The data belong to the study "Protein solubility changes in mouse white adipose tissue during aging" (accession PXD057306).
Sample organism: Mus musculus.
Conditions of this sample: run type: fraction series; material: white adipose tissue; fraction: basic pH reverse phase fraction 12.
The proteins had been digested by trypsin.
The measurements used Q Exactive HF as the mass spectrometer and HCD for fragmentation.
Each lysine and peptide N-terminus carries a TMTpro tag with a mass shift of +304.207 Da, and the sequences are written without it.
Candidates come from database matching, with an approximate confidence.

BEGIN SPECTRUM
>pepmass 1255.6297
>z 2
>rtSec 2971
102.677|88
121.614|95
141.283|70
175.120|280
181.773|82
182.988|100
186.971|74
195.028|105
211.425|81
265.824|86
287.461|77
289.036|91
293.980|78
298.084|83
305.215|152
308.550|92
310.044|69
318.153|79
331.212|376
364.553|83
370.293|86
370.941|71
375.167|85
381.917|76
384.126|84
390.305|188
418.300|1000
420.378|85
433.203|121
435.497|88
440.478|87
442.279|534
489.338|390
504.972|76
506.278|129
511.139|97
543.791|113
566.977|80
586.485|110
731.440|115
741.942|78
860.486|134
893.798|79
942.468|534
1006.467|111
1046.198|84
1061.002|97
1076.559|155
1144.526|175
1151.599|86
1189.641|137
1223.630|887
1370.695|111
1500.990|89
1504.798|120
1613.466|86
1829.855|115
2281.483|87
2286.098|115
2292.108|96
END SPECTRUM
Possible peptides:
#1 IAQNESELISDEAQGDM(+15.99)ALR | probable
Modified residues: oxidation on M17 | Explained intensity: 57% | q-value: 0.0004 | Protein match: Unconventional myosin-VI (Myo6, Q64331) | Protein positions: 1016-1035 | Precursor neutral mass: 2509.245 Da
Explained peaks: 175.120 y1 | 305.215 tag ion | 390.305 a1 | 418.300 b1 | 442.279 y4-64 | 489.338 b2 | 506.278 y4 | 731.440 b4 | 860.486 b5 | 942.468 y9-64 | 1006.467 y9 | 1076.559 b7 | 1144.526 y11-64 | 1189.641 b8 | 1223.630 p-64^2 | 1370.695 y13-64 | 1504.798 b11 | 1829.855 y17-64